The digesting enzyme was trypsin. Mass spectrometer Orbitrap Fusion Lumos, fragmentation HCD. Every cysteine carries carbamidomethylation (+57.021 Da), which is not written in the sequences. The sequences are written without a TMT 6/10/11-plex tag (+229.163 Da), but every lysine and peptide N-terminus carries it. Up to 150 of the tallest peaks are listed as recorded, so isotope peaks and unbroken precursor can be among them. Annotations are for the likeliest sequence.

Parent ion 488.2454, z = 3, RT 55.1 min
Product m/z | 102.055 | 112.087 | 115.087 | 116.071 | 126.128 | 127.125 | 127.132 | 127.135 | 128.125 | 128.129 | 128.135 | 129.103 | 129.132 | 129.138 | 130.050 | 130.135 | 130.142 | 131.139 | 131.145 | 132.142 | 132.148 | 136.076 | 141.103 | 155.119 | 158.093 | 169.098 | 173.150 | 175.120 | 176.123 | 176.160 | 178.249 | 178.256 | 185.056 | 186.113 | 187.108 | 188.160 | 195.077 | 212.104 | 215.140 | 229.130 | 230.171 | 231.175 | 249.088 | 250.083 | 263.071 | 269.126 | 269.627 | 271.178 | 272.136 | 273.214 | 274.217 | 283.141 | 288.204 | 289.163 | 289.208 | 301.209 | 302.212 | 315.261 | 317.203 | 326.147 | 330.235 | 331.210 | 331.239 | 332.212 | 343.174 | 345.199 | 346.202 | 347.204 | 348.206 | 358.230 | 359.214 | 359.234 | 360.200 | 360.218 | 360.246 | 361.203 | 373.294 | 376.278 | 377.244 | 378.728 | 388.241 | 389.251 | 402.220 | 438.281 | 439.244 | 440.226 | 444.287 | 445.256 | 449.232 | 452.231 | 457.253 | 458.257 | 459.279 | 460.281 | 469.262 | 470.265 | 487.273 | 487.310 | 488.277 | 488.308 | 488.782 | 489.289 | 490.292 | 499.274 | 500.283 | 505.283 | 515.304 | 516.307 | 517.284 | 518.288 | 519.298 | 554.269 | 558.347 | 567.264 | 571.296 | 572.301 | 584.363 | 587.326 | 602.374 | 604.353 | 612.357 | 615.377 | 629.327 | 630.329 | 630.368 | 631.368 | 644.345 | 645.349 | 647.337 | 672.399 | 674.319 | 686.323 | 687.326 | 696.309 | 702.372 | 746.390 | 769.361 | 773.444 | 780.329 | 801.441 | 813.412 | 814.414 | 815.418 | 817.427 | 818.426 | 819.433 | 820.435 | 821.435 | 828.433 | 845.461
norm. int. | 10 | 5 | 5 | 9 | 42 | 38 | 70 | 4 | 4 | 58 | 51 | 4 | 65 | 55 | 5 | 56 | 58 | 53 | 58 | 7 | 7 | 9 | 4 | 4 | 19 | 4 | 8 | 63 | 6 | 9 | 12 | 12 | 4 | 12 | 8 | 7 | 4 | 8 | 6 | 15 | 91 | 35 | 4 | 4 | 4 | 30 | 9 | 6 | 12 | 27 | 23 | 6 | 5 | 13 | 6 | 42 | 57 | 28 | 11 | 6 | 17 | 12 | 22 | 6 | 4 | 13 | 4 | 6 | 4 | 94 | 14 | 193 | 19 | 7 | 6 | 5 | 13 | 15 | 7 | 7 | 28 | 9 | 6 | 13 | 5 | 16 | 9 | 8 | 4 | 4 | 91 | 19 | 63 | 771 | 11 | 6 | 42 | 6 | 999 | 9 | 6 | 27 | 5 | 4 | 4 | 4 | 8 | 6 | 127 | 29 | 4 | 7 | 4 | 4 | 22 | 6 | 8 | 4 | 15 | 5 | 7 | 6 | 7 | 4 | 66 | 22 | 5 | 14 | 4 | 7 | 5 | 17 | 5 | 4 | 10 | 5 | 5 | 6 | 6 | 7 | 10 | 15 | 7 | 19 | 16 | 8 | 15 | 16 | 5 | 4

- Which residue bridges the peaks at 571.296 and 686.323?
  The spacing of 115.027 matches aspartate (D), whose residue mass is 115.027.

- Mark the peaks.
  175.120,y1
289.163,y2
360.200,y3
457.253,y4
229.130,y4^2
571.296,y5
686.323,y6
317.203,b1
388.241,b2
517.284,b3
630.368,b4
158.093,y1-NH3
272.136,y2-NH3
343.174,y3-NH3
439.244,y4-H2O
440.226,y4-NH3
554.269,y5-NH3
769.361,y7-CH4SO
499.274,b3-H2O
612.357,b4-H2O
828.433,b6-CH4SO
289.208,a1
360.246,a2
602.374,a4
283.141,int NPA
102.055,imm(E)
112.087,imm(R-NH3)
230.171,intact tag
126.128,reporter
127.125,reporter
127.132,reporter
127.135,reporter
128.125,reporter
128.129,reporter
128.135,reporter
129.132,reporter
129.138,reporter
130.135,reporter
130.142,reporter
131.139,reporter
131.145,reporter
132.142,reporter M+1
132.148,reporter M+1
176.123,y1 M+1
231.175,intact tag M+1
361.203,y3 M+1
458.257,y4 M+1
518.288,b3 M+1
572.301,y5 M+1
631.368,b4 M+1
687.326,y6 M+1

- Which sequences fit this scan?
  SAELM[Oxidation]DNPANR
Match confidence: 99%
Close rivals: nothing close